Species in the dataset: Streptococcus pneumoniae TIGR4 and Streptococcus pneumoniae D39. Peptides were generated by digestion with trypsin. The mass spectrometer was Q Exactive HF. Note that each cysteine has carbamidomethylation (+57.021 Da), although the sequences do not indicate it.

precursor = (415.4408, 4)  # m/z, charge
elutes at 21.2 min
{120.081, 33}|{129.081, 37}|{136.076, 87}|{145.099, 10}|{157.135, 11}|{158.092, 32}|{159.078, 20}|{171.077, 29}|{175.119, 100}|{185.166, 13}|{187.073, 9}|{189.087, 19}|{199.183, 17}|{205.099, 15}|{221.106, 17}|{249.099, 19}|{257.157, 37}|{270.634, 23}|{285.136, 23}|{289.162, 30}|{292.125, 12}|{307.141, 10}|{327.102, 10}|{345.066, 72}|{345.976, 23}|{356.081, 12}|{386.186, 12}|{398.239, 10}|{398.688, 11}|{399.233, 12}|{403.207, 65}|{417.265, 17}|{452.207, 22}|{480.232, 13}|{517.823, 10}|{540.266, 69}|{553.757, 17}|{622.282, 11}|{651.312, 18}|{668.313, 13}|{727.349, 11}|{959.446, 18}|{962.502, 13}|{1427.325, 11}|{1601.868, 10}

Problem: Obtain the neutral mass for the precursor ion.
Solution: The value is 1657.734 Da, the product of (m/z − 1.00728) and 4.

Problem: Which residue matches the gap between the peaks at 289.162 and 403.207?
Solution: The match is asparagine (N): gap 114.045, residue mass 114.043.

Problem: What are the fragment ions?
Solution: 175.119 is y1 +R | 289.162 is y3 +GG | 403.207 is y4 +N | 540.266 is y5 +H | 270.634 is y5++ | 668.313 is y6 +Q | 959.446 is y9 +GAY | 480.232 is y9++ | 553.757 is y10++ +F | 622.282 is y11++ +H | 158.092 is y1-NH3 | 189.087 is a2 | 159.078 is int(DA-CO) | 187.073 is int(DA) | 205.099 is int(FG) | 285.136 is int(HF) | 120.081 is immonium F | 136.076 is immonium Y

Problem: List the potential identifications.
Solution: TDAQHFGAYQHNGGR
Match probability: 99%

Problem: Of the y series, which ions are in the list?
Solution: y1, y3, y4, y5, y6, y9, y10 and y11.

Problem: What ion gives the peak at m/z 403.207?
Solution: m/z 403.207 is due to y4, that is, the last 4 residues (NGGR), charge 1+.

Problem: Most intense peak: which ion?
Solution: The annotation at m/z 175.119 is y1, which stands for the last residue (R), charge 1+.